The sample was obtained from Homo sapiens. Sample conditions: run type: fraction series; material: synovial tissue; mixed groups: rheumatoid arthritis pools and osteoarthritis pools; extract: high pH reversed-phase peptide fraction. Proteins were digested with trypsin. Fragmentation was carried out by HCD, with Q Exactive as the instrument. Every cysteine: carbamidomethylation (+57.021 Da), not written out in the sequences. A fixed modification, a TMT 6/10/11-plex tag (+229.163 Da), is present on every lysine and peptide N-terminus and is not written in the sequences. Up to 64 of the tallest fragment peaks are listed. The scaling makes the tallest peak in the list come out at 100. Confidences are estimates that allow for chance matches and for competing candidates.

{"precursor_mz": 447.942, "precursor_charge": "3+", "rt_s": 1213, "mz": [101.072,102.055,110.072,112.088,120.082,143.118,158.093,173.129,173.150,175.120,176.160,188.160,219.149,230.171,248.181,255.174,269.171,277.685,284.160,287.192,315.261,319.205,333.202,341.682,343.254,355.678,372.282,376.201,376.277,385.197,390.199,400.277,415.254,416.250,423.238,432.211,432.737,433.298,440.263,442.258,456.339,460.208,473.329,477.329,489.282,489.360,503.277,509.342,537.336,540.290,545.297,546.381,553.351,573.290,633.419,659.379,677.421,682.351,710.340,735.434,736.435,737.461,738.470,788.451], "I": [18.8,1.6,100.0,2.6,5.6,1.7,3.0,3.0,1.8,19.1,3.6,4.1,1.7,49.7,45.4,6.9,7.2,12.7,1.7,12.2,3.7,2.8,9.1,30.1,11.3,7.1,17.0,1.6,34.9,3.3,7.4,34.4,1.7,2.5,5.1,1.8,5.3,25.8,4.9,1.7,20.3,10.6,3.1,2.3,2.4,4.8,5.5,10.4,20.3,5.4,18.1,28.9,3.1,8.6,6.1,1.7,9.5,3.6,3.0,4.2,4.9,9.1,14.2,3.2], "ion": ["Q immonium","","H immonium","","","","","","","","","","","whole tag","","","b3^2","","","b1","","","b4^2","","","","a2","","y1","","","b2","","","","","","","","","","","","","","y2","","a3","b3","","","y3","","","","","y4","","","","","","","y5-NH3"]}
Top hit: GLHQMGIK, 99%
Modified residues: only the fixed ones; Molecular formula: C54[13C]8H106N14[15N]2O14S; Calculated mass: 1340.8004 Da; Bond coverage: 7 of 7; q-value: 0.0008; Protein match: Filamin-C (FLNC, Q14315); Protein positions: 1832-1839; Protein's organism: Homo sapiens; Neutral mass: 1340.804 Da; Residues whose order the peaks leave open: none